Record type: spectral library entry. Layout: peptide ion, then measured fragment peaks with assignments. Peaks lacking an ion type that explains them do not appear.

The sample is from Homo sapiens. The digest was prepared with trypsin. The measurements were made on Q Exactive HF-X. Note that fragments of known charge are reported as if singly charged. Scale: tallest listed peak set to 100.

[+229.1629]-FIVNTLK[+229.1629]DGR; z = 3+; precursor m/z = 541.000
112.09|10.7% immonium R-NH3
120.08|19.2% immonium F
158.09|12.3% y1-NH3
175.12|22.9% y1
215.11|6.0% y2-NH3
230.17|76.7% intact tag
232.14|100.0% y2
349.24|7.8% a1
377.24|27.7% b1
490.32|25.0% b2
589.39|15.1% b3
703.43|6.1% b4
1015.57|5.1% y7-NH3
1131.67|10.3% y8
1274.83|5.9% b7
ID confidence: confident

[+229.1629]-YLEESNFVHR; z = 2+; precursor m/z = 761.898
110.07|85.2% immonium H
120.08|9.3% immonium F
136.08|5.9% immonium Y
158.09|3.7% y1-NH3
175.12|26.3% y1
230.17|100.0% intact tag
295.15|3.9% y2-NH3
312.18|3.9% y2
365.24|3.8% a1
393.23|9.9% b1
635.36|4.6% b3
888.43|4.3% y7
965.48|5.2% b6
1112.54|7.2% b7
1130.56|5.2% y9
ID confidence: confident